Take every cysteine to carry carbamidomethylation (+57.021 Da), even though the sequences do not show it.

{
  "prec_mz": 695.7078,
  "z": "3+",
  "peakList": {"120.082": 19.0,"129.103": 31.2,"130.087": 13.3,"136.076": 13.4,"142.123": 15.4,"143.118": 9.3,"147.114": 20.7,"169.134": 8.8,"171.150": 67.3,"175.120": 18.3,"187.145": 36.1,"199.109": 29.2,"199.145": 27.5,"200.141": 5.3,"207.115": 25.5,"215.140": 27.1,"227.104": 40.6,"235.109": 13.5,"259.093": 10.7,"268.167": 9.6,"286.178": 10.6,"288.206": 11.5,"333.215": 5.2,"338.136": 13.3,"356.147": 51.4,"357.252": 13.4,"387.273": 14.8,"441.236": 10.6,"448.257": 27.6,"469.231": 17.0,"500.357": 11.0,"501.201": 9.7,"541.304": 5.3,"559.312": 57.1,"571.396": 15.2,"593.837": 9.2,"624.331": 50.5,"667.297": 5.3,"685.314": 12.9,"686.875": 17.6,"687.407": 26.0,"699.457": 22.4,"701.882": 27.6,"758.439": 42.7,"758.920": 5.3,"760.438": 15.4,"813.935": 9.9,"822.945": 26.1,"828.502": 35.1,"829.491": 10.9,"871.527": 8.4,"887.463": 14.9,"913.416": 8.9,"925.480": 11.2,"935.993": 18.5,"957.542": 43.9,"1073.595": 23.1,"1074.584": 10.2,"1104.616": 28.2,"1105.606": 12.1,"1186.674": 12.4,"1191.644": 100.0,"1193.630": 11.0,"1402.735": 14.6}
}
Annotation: [(147.114, "y1"), (333.215, "y3"), (559.312, "y5"), (687.407, "y6"), (758.439, "y7"), (871.527, "y8"), (1073.595, "y10"), (1186.674, "y11"), (593.837, "y11²⁺"), (1402.735, "y13"), (701.882, "y13²⁺"), (822.945, "y15²⁺"), (887.463, "y16²⁺"), (935.993, "y17²⁺"), (624.331, "y17³⁺"), (215.140, "b2"), (441.236, "b4"), (129.103, "y1-H2O"), (130.087, "y1-NH3"), (541.304, "y5-H2O"), (813.935, "y15-H2O²⁺"), (187.145, "a2"), (338.136, "internal-PEE-H2O"), (356.147, "internal-PEE"), (469.231, "internal-PEEI")]
First choice: LTPEEISELDSLAKPESVK
Estimated confidence: 0.99
Alternative assignments: n/a
Chemical formula: C91H153N21O34 | Cleavages seen: 12 of 18 | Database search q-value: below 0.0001 | Measured neutral mass: 2084.102 Da

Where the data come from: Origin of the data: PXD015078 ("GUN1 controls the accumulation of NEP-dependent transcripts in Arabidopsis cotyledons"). Sampled organism(s): Arabidopsis thaliana. Conditions of this sample: strain: Col-0; genotype: wild type; material: seedlings (cotyledons); treatment: lincomycin; time: 6 days after sowing; extract: soluble protein fraction. The protease used was trypsin. The mass spectrometer used for acquisition was Q Exactive.